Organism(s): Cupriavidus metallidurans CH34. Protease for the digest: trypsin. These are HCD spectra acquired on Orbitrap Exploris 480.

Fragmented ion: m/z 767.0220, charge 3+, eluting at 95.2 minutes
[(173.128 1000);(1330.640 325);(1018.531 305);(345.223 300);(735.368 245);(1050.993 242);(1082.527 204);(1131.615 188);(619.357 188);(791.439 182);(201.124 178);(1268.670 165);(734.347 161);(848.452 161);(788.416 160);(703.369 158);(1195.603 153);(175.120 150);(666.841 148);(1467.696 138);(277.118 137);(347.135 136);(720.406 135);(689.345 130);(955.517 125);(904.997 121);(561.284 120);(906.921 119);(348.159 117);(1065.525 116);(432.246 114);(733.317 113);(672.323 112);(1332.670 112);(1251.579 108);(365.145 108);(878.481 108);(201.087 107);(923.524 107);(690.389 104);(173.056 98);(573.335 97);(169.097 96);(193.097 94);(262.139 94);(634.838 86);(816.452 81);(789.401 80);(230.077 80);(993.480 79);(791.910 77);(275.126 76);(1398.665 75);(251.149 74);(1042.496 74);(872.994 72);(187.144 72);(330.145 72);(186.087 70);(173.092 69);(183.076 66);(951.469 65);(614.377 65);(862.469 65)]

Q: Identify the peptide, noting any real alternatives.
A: EAFEAGQPAFGENYVQEGLDK, high

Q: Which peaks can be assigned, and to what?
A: 173.092 a2, 183.076 b2-H2O, 201.087 b2, 262.139 y2, 330.145 b3-H2O, 348.159 b3, 432.246 y4, 561.284 y5, 672.323 y6-NH3, 689.345 y6, 733.317 b7, 788.416 y7, 951.469 y8, 1065.525 y9, 1251.579 y11, 1398.665 y12

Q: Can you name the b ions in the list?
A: b2, b3 and b7.

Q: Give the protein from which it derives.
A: Pyridoxal phosphate homeostasis protein (yggS, Q1LJ66), residues 45 to 65.